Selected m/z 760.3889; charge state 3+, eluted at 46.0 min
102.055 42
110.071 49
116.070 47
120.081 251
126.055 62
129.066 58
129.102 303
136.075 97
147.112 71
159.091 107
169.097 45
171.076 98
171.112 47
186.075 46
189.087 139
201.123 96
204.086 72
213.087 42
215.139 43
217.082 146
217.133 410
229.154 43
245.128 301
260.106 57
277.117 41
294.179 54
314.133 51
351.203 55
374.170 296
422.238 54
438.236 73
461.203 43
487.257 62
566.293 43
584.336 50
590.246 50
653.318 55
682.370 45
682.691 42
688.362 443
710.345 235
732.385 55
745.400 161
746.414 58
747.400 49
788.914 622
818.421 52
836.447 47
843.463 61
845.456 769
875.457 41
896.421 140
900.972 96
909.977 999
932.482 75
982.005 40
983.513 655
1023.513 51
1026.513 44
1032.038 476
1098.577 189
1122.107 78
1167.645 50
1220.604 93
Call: TDPFELSLRPNIWGSGASGFK (almost certain)
Modified residues: none
Cleavages seen: 15 of 20
Organism: Diaphorina citri
Measured neutral mass: 2278.145 Da
Order not shown by the fragments: T1-D2, L8-R9, P10-I12, G16-A17
What each peak is:
| m/z | ion |
|---|---|
| 102.055 | imm. E |
| 120.081 | imm. F |
| 129.066 | GA internal |
| 129.102 | y1-H2O |
| 147.112 | y1 |
| 159.091 | imm. W |
| 189.087 | a2 |
| 201.123 | LS internal |
| 213.087 | DP internal |
| 217.082 | b2 |
| 217.133 | PF-CO internal |
| 245.128 | PF internal |
| 277.117 | FE internal |
| 294.179 | y2 |
| 314.133 | b3 |
| 351.203 | y3 |
| 374.170 | PFE internal |
| 438.236 | y4 |
| 461.203 | b4 |
| 487.257 | PFEL internal |
| 566.293 | y6 |
| 590.246 | b5 |
| 653.318 | y7 |
| 688.362 | y19+++ |
| 710.345 | y8 |
| 745.400 | y14++ |
| 788.914 | y15++ |
| 836.447 | y16-H2O++ |
| 845.456 | y16++ |
| 896.421 | y9 |
| 900.972 | y17-H2O++ |
| 909.977 | y17++ |
| 983.513 | y18++ |
| 1032.038 | y19++ |
| 1220.604 | y12 |

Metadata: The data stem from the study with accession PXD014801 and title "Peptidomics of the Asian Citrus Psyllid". Organism: Diaphorina citri. No enzymatic digestion preceded the measurement of these peptides. The spectra were recorded on Orbitrap Fusion Lumos.